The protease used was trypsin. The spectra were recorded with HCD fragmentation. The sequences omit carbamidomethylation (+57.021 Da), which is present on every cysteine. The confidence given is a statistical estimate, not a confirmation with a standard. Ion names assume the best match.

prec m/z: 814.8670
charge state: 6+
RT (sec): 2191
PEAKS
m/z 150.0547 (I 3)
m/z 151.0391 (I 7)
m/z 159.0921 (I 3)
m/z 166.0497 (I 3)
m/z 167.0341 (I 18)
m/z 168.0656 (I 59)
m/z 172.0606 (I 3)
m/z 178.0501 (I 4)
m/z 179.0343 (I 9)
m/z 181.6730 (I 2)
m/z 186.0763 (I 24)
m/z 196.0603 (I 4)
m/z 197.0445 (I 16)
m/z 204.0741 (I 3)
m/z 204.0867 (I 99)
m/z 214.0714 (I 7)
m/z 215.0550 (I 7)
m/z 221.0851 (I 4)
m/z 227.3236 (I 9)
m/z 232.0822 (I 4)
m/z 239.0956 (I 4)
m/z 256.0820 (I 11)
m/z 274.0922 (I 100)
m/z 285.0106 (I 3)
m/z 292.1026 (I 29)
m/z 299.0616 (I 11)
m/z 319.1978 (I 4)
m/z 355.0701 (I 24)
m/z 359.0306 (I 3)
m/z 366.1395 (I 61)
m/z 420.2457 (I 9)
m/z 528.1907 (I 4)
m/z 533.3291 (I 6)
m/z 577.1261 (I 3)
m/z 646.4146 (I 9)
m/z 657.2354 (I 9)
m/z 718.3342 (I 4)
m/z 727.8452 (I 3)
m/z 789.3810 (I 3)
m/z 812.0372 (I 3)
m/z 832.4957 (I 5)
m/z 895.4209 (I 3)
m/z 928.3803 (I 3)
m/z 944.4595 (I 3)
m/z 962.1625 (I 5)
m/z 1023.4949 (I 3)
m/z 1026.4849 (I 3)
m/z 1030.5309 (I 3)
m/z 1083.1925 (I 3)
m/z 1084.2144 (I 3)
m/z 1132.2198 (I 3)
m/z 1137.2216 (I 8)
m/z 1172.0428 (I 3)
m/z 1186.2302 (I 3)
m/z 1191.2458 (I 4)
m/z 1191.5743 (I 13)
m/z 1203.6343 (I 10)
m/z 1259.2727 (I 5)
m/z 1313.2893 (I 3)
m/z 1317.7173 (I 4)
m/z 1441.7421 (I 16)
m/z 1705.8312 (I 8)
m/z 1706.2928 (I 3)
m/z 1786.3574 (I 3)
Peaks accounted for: -
Candidate peptides: no reliable match